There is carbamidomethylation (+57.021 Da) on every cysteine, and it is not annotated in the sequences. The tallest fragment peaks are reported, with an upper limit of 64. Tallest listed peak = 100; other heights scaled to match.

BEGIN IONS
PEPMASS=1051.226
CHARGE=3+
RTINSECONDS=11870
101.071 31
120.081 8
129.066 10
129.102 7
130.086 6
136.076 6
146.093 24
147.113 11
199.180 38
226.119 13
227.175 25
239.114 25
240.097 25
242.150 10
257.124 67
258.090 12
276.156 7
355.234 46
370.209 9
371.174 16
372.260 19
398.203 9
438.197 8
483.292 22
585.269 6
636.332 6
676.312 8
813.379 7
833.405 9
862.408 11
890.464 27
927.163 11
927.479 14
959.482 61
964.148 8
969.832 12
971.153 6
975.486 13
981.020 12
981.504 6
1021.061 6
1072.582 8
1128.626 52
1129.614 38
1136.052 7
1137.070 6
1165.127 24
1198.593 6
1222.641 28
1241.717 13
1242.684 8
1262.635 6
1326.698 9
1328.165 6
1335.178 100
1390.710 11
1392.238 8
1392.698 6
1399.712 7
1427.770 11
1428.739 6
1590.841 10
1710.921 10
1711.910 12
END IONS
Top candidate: LIQQPQN(+0.98)ASMFVNRPALGILPPENFVEK
Certainty: 0.85
Other possibilities: none close
Modified residues: deamidation on N7; Chemical formula: C143H227N37O41S; Bonds covered: 13 of 27; Source protein: 4-aminobutyrate aminotransferase, mitochondrial (ABAT, P80404); Protein positions: 115-142; Organism: Homo sapiens; Neutral mass: 3150.656 Da
Interpreted peaks:
147.113  y(1)
276.156  y(2)
636.332  y(5)
959.482  y(8)
1072.582  y(9)
1242.684  y(11)
1129.614  y(20)^2+
1165.127  y(21)^2+
1222.641  y(22)^2+
1335.178  y(24)^2+
227.175  b(2)
355.234  b(3)
483.292  b(4)
981.504  b(9)
129.102  y(1)-H2O
130.086  y(1)-NH3
1326.698  y(24)-NH3^2+
1390.710  y(25)-NH3^2+
975.486  b(18)-NH3^2+
199.180  a(2)
226.119  internal QP
242.150  internal IQ
257.124  internal QQ
370.209  internal IQQ
438.197  internal PPEN
585.269  internal PPENF
101.071  immonium Q
120.081  immonium F

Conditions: The sample was prepared from Homo sapiens. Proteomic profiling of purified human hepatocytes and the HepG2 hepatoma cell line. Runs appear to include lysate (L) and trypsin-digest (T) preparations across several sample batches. Experimental condition: method: Q Exactive, LC-MS/MS. Proteolytic enzyme: trypsin. Fragmentation type: HCD.